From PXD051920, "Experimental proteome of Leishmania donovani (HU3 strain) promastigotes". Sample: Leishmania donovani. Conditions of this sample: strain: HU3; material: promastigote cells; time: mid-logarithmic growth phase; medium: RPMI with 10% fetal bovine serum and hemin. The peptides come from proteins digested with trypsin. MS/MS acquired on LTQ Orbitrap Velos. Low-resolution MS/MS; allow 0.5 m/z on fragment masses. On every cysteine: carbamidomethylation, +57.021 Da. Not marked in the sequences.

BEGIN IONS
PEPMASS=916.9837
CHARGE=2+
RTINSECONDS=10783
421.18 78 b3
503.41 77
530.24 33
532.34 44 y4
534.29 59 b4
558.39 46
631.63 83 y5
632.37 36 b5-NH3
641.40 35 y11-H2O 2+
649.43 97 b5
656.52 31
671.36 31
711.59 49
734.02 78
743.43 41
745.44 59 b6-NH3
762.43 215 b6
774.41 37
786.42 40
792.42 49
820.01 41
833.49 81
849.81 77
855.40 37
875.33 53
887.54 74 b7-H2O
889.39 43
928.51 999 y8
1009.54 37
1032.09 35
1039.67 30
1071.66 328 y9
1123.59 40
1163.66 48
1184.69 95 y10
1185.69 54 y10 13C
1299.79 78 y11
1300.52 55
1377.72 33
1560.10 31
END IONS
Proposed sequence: CIFLDLE(me)PTVVDE(me)VR (medium, 80%) / CIFLDLE(me)PTVVD(me)EVR (very low, 10%)
The doubt is over which residue is modified.